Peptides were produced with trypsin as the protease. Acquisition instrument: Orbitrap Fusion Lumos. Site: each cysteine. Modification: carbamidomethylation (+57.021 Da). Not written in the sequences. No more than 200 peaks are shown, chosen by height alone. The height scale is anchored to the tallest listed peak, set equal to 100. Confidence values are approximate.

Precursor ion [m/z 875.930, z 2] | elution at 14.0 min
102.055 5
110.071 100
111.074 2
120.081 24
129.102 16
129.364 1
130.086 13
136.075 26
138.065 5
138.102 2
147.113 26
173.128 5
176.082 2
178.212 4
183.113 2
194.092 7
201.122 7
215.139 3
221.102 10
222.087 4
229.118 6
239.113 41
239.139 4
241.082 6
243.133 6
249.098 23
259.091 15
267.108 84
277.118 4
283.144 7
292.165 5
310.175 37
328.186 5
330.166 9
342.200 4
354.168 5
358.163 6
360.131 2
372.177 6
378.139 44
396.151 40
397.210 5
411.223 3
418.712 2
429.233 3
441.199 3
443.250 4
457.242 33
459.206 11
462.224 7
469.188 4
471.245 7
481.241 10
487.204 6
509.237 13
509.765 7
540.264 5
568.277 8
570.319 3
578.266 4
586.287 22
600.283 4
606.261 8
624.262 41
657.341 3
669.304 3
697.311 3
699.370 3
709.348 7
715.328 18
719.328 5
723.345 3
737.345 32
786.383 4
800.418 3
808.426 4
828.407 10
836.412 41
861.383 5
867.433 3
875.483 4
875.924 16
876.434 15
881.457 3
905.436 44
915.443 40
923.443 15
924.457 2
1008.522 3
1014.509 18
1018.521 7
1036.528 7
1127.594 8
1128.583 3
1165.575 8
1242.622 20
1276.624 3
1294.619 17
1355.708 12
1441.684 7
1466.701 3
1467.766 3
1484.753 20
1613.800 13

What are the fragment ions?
{"147.113": "y1 +K", "310.175": "y2 +Y", "457.242": "y3 +F", "586.287": "y4 +E", "715.328": "y5 +E", "828.407": "y6 +L", "915.443": "y7 +S", "1014.509": "y8 +V", "1127.594": "y9 +L", "1242.622": "y10 +D", "1355.708": "y11 +I", "1484.753": "y12 +E", "1613.800": "y13 +E", "267.108": "b2 +HE", "396.151": "b3 +E", "509.237": "b4 +I", "624.262": "b5 +D", "737.345": "b6 +L", "836.412": "b7 +V", "418.712": "b7++", "923.443": "b8 +S", "462.224": "b8++", "1036.528": "b9 +L", "1165.575": "b10 +E", "1294.619": "b11 +E", "1441.684": "b12 +F", "129.102": "y1-H2O", "130.086": "y1-NH3", "292.165": "y2-H2O", "568.277": "y4-H2O", "697.311": "y5-H2O", "249.098": "b2-H2O", "378.139": "b3-H2O", "719.328": "b6-H2O", "905.436": "b8-H2O", "1018.521": "b9-H2O", "509.765": "b9-H2O++", "239.113": "a2", "481.241": "a4", "709.348": "a6", "875.924": "p++", "173.128": "int. SL-CO", "183.113": "int. SL-H2O", "201.122": "int. SL", "215.139": "int. EI-CO", "229.118": "int. ID", "241.082": "int. EE-H2O", "243.133": "int. EI", "259.091": "int. EE", "277.118": "int. EF", "328.186": "int. DLV", "330.166": "int. SLE", "342.200": "int. IDL", "354.168": "int. EEI-H2O", "358.163": "int. EID", "372.177": "int. EEI", "429.233": "int. VSLE", "459.206": "int. SLEE", "471.245": "int. EIDL", "487.204": "int. EEID", "102.055": "E immonium", "110.071": "H immonium", "120.081": "F immonium", "136.075": "Y immonium", "111.074": "H immonium iso1"}

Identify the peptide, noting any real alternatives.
{"HEEIDLVSLEEFYK": "very strong, 99%"}

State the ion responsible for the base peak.
m/z 110.071 is identified as H immonium, representing the immonium ion of histidine.

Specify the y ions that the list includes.
y1, y2, y3, y4, y5, y6, y7, y8, y9, y10, y11, y12 and y13.

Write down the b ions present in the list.
b2, b3, b4, b5, b6, b7, b8, b9, b10, b11 and b12.

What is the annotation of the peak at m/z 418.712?
m/z 418.712 is due to b7++, that is, the first 7 residues (HEEIDLV), charge 2+.